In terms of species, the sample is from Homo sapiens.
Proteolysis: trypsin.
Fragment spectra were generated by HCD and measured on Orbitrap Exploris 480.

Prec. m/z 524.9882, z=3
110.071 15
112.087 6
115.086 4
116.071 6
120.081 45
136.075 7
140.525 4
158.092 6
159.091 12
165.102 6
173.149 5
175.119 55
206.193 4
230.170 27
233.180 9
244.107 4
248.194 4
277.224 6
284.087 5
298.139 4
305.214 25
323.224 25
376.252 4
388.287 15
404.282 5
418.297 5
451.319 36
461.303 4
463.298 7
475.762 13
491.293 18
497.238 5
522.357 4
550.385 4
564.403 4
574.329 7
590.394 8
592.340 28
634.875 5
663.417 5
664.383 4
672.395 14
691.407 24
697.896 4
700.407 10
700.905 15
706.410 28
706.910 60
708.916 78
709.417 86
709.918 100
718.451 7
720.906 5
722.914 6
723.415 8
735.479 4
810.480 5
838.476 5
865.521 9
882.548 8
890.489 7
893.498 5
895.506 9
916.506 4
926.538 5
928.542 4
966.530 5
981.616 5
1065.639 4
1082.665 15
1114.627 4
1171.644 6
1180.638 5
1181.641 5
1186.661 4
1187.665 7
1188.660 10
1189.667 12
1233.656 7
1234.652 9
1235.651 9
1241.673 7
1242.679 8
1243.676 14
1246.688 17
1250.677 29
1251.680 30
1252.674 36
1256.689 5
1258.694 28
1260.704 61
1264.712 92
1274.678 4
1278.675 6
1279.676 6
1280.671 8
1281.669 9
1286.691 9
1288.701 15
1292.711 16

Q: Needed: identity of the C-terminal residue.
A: The residue is arginine (R).

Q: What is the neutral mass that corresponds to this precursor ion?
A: 1571.943 Da, obtained as 3 × (m/z − 1.00728).

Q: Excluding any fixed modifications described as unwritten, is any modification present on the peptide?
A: Yes, it bears a TMTpro tag on the N-terminus and a TMTpro tag on K6.

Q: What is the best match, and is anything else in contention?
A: [+304.2071]-WTVFQK[+304.2071]R
How sure: almost certain

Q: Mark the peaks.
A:
112.087 → immonium R-NH3
120.081 → immonium F
158.092 → y1-NH3
159.091 → immonium W
175.119 → y1
305.214 → tag ion
463.298 → a1
491.293 → b1
574.329 → b2-H2O
590.394 → y2-NH3
592.340 → b2
663.417 → a3
691.407 → b3
718.451 → y3-NH3
735.479 → y3
810.480 → a4
838.476 → b4
865.521 → y4-NH3
882.548 → y4
966.530 → b5
981.616 → y5
1065.639 → y6-NH3
1082.665 → y6

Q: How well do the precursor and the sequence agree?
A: Expected m/z 524.9884; deviation -0.4 ppm.